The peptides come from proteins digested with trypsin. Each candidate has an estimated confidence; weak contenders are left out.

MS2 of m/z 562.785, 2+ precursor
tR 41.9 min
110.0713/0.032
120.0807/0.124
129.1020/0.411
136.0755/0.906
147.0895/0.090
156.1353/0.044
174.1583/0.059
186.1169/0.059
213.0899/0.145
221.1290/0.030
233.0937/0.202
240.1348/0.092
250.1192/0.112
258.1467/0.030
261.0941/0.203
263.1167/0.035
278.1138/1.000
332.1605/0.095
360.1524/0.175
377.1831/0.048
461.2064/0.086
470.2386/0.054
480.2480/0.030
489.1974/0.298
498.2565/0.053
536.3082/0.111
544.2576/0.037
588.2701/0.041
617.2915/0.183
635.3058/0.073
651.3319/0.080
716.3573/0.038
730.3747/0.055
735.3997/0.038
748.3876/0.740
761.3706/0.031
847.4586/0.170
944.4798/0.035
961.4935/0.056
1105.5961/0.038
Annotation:
mz,ion
120.0807,immonium F
136.0755,immonium Y
240.1348,int(EK-H2O)
250.1192,a2
258.1467,int(EK)
278.1138,b2
360.1524,b3-NH3
377.1831,b3
489.1974,int(PDFE)
536.3082,y4
617.2915,int(PDFEK)
651.3319,y5
730.3747,y6-H2O
748.3876,y6
847.4586,y7
944.4798,y8-NH3
961.4935,y8
Candidate: YNVPDFEKI
Reliability: 0.99
Modified residues: none
Calculated monoisotopic mass: 1123.5550 Da
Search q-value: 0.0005
Measured neutral mass: 1123.555 Da
Order not fixed by the main ion series: F6-I9